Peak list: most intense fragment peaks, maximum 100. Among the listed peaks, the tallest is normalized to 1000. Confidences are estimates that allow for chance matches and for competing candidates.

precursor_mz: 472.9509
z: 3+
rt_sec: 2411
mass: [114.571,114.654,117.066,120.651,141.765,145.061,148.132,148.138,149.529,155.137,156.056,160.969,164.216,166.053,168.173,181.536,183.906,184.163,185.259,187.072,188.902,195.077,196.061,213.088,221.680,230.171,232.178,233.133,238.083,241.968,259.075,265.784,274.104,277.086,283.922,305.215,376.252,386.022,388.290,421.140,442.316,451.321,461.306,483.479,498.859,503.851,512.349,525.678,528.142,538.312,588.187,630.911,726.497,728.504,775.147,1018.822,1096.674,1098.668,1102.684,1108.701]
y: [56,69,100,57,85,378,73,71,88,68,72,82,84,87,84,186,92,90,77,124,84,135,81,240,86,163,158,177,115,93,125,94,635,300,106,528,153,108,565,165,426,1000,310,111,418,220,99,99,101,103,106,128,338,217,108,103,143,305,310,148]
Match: SGEM(+15.99)IK(+304.21)K(+304.21)
Estimated confidence: 98%
PTMs: oxidation on M4, a TMTpro tag on K6 and a TMTpro tag on K7
Monoisotopic mass: 1415.8303 Da
Error: +0.4 ppm
Bond coverage: 5 of 6
Protein: Far upstream element-binding protein 2 (Khsrp, Q3U0V1)
Observed mass: 1415.831 Da
Order not fixed by the main ion series: S1-G2
Fragment ions: y1 (451.321), b3 (274.104), cleaved tag (305.215), y2²⁺ (442.316), y3²⁺ (498.859), b2 (145.061), b4 (421.140), a2 (117.066)

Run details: The sample was prepared from Mus musculus. Cortex synaptic (Triton-insoluble) fraction; urea/thiourea extraction, barocycler trypsin digestion, TMTpro 16plex labelling, high-pH reversed-phase fractionation with concatenation; nanoLC C18 on Orbitrap Eclipse with FAIMS (CV -45/-60/-75), HCD MS2. Sample conditions: strain: Ts65Dn x B6C3F1 offspring; material: cerebral cortex synaptic fraction; extract: Triton-insoluble synaptic fraction. Digestion protease: trypsin.